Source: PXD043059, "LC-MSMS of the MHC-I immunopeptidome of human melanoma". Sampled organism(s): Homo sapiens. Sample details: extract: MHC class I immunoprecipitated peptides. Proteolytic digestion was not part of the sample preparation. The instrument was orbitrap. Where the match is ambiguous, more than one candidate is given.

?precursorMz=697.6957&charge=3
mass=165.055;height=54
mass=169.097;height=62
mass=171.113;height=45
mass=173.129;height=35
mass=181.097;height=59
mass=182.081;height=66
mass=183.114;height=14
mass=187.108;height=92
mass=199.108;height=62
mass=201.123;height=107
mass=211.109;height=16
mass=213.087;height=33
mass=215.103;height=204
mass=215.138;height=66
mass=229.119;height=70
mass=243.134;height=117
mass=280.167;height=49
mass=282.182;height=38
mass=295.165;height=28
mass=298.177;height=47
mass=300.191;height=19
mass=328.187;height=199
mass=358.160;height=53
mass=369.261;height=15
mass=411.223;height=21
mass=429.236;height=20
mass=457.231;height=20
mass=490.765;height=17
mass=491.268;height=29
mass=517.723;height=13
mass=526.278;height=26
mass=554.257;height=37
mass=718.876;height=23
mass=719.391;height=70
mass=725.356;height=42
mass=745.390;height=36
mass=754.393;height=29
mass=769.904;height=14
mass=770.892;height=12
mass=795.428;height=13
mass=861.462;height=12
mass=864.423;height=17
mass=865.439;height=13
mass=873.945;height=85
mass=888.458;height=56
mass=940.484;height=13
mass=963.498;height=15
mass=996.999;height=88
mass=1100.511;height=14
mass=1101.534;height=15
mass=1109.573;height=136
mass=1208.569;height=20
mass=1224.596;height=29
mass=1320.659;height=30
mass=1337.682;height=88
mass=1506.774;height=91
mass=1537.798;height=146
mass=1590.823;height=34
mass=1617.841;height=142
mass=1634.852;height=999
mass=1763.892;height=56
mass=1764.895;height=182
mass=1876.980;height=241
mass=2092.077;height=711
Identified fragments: 171.113 -> int. PT-CO | 173.129 -> int. TV-CO | 181.097 -> int. PT-H2O | 183.114 -> int. TV-H2O | 187.108 -> a2 | 199.108 -> int. PT | 201.123 -> int. TV | 215.103 -> b2 | 215.138 -> int. LE-CO | 229.119 -> int. DL | 243.134 -> int. LE | 280.167 -> int. PTV-H2O | 298.177 -> int. PTV | 300.191 -> a3 | 328.187 -> b3 | 358.160 -> int. DLE | 429.236 -> a4 | 457.231 -> b4 | 490.765 -> y8(2+) | 718.876 -> y12(2+) | 725.356 -> y6 | 754.393 -> b7 | 873.945 -> y15-NH3(2+) | 963.498 -> y8-NH3 | 1109.573 -> y9 | 1224.596 -> y10 | 1320.659 -> y11-NH3 | 1337.682 -> y11 | 1506.774 -> b14-H2O | 1537.798 -> y13 | 1634.852 -> y14 | 1763.892 -> y15 | 1876.980 -> y16
Likeliest peptide: VDLEPTVIDEVRTGTYRQ (99%)
Molecular formula: C90H147N25O32 | Share of listed intensity explained: 64% | Cleavages seen: 10 of 17 | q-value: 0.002 | Measured neutral mass: 2090.065 Da | Order taken from the database: V1-D2, V11-R12, T13-Q18